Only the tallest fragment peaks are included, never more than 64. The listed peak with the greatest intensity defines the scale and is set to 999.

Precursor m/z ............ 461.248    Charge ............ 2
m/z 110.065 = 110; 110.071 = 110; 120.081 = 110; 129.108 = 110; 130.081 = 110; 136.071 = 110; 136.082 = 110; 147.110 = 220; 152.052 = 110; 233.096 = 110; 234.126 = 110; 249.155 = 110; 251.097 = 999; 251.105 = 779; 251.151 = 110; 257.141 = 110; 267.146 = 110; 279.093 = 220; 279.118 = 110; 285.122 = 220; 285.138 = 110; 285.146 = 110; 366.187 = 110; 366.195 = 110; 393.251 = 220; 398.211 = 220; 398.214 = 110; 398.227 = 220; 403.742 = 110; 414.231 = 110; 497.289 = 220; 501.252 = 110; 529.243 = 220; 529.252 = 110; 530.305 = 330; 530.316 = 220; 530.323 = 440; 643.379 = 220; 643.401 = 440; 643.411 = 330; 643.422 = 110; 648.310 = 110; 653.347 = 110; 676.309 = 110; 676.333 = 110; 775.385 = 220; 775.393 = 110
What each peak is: {"147.110": "y(1) +K", "393.251": "y(3) +FV", "530.305": "y(4) +H", "643.401": "y(5) +L", "279.093": "b(2) +DY", "529.243": "b(4) +LH", "676.309": "b(5) +F", "775.385": "b(6) +V", "257.141": "y(4)-NH3 2+", "251.105": "a(2)", "648.310": "a(5)", "497.289": "LHFV internal", "110.071": "imm(H)", "120.081": "imm(F)"}
Candidate sequences:
- DYLHFVK (95%)
Modified residues: none; Intensity explained: 38%; Observed mass: 920.481 Da

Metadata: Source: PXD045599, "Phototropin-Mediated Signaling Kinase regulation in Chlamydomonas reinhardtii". The sample derives from Chlamydomonas reinhardtii. The protein sample was treated with trypsin for digestion. Note that the instrument was TripleTOF 5600.